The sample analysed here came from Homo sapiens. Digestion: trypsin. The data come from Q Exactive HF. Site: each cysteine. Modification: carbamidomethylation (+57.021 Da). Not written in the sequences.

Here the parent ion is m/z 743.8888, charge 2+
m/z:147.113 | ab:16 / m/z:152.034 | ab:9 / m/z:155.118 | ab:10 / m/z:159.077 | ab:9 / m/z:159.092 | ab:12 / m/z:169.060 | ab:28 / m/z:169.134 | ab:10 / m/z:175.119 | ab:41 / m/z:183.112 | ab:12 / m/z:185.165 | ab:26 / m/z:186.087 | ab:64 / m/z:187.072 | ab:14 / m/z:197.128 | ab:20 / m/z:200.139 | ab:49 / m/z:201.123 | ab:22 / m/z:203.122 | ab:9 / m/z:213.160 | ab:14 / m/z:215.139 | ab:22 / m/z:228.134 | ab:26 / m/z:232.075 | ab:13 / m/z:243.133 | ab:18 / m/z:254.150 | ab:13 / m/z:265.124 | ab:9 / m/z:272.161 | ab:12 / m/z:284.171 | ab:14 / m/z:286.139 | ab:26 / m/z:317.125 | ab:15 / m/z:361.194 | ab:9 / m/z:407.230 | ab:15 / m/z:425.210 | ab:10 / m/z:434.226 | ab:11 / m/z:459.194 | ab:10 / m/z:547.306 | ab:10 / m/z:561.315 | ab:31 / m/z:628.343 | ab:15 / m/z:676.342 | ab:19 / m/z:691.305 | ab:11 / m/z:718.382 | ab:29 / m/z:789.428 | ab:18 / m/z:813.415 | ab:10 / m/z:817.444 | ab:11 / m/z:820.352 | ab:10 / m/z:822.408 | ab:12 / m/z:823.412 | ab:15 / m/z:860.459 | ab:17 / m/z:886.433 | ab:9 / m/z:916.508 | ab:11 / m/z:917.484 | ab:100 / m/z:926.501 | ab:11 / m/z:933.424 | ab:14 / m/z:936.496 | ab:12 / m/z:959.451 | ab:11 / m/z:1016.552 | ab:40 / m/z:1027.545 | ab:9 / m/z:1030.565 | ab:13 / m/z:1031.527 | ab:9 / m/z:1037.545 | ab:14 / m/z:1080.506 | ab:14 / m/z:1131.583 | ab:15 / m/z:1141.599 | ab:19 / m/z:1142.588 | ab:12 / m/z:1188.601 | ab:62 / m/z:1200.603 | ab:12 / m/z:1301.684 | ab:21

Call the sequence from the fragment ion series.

Charge 2+ and m/z 743.8888 put the neutral mass of the precursor at 1485.763 Da.

Here is the y series, read from the C-terminus and starting from water plus a proton (19.018):
y1 175.119: +156.101 = R
y2 361.194: +186.075 = W
y4 561.315: +200.121 = a gap (could be L/I + S, or T + V, in either order)
y5 676.342: +115.027 = D
y6 789.428: +113.086 = L/I
y7 860.459: +71.031 = A
y8 917.484: +57.025 = G
y9 1016.552: +99.068 = V
y10 1131.583: +115.031 = D
y11 1188.601: +57.018 = G
y12 1301.684: +113.083 = L/I
From the end of the y ladder to the whole peptide (MH+): 185.09 = a gap (could be A + N, or G + Q, in either order)

Partial sequence: [185.09]LGDVGALD[200.121]WR. Read L as L or I.

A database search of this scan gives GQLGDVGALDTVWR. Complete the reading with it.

GQ weighs 185.080, for the gap of 185.09.
TV weighs 200.116, for the gap of 200.121.
Peptide mass: 1485.758 Da (calculated).

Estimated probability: 99%
Assigned peaks: 175.119 (y1), 361.194 (y2), 561.315 (y4), 676.342 (y5), 789.428 (y6), 860.459 (y7), 917.484 (y8), 1016.552 (y9), 1131.583 (y10), 1188.601 (y11), 1301.684 (y12), 186.087 (b2), 169.060 (b2-NH3), 228.134 (VGA internal), 286.139 (LGD internal), 159.092 (imm W)